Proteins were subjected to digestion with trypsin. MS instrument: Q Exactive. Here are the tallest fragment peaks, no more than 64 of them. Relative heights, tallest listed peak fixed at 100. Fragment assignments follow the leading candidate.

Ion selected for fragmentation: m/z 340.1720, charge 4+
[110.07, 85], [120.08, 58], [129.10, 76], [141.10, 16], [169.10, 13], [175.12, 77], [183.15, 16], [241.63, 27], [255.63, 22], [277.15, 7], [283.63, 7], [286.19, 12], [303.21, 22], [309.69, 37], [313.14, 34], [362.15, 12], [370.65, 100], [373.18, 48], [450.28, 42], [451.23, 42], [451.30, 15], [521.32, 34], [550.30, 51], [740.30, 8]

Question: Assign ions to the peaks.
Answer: imm H = 110.07, imm F = 120.08, internal PA-CO = 141.10, internal PA = 169.10, y1 = 175.12, b4^2 = 255.63, y2-NH3 = 286.19, y2 = 303.21, y5^2 = 309.69, b5^2 = 313.14, b6^2 = 370.65, b3 = 373.18, y3 = 450.28, y4 = 521.32, b6 = 740.30

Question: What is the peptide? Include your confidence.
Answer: RTDHDDPAFKR (prob. 99%)